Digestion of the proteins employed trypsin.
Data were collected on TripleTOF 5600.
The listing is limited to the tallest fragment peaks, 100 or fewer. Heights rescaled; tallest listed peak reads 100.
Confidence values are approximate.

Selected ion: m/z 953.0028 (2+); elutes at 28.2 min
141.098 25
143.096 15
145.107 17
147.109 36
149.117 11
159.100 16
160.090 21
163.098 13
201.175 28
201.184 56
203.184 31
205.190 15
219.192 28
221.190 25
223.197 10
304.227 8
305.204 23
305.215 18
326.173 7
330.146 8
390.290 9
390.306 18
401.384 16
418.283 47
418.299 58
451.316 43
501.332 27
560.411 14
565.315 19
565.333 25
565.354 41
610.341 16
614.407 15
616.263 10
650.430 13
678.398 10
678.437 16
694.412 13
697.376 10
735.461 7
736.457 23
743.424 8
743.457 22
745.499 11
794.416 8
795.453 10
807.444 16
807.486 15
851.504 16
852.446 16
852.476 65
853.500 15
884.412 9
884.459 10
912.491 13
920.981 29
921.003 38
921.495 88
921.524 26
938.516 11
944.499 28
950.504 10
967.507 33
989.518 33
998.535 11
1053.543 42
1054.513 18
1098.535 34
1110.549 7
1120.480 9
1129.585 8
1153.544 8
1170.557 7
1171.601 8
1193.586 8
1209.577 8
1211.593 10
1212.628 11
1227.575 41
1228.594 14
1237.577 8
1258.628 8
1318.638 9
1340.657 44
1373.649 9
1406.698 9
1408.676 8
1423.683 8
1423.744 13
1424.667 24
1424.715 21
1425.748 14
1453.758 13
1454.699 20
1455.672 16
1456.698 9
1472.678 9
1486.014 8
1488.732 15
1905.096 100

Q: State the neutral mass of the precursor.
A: Result 1903.991 Da; calc: (m/z − 1.00728) × 2.

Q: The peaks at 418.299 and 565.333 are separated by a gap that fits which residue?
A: The gap equals 147.034 and corresponds to methionine (M) with oxidation, which has a residue mass of 147.035.

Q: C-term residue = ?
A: Lysine (K).

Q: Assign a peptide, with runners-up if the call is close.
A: (+304.21)-LM(+15.99)IEMDGTENK(+304.21) - secure

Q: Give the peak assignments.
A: intact tag = 305.215; a1 = 390.306; b1 = 418.299; y1 = 451.316; b2-64 = 501.332; b2 = 565.333; y2 = 565.354; a3 = 650.430; y3 = 694.412; b4-64 = 743.457; y4 = 795.453; b4 = 807.444; y5 = 852.476; prec-64^2+ = 921.003; b5 = 938.516; prec-17^2+ = 944.499; y6 = 967.507; b6 = 1053.543; y7 = 1098.535; b7 = 1110.549; b8-18 = 1193.586; y8-18 = 1209.577; b8 = 1211.593; y8 = 1227.575; b9 = 1340.657; b10 = 1454.699

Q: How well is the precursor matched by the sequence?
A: The error is +3.5 ppm relative to the theoretical m/z of 952.9995.

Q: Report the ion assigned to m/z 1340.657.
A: m/z 1340.657, ion b9, the first 9 residues (LMIEMDGTE), charge 1+.

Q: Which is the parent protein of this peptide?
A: Alpha-enolase (Eno1, P17182), residues 93 to 103; the same sequence is also encoded elsewhere (other genes: 1).